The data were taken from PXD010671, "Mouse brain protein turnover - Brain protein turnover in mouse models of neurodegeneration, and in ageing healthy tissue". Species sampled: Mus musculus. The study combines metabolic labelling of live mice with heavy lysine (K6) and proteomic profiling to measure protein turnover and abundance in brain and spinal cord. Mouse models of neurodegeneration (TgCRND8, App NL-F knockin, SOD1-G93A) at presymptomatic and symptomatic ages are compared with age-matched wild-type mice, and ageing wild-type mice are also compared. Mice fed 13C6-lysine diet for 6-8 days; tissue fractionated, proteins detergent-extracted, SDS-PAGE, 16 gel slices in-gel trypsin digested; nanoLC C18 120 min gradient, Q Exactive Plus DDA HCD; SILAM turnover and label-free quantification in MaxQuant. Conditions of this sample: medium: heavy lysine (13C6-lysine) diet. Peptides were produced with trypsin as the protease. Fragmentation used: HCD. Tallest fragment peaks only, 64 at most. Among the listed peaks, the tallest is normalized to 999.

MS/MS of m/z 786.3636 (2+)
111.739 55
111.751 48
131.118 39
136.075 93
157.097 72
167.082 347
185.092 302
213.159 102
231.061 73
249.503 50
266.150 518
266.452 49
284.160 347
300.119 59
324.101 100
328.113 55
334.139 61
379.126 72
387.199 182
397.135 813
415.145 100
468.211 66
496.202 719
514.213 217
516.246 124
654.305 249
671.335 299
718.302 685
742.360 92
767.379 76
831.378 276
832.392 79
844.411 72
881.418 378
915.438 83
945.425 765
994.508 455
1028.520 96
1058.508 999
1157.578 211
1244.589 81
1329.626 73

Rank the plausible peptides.
DDPSVINISDEM[Oxidation]SK[Label:13C(6)]
Assignment confidence: confident, 99%

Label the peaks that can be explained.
{"y9": 1058.508, "b4-H2O": 397.135, "y8": 945.425, "b5-H2O": 496.202, "y6": 718.302, "PSV-H2O internal": 266.150, "y9-CH4SO": 994.508, "PS-H2O internal": 167.082, "PSV internal": 284.160, "PS internal": 185.092, "y12^2": 671.335, "y7": 831.378, "y6-CH4SO": 654.305, "b5": 514.213, "y10": 1157.578, "y3": 387.199, "y4": 516.246, "VI internal": 213.159, "b4": 415.145, "b2": 231.061, "PS-CO internal": 157.097, "a3": 300.119, "b3": 328.113}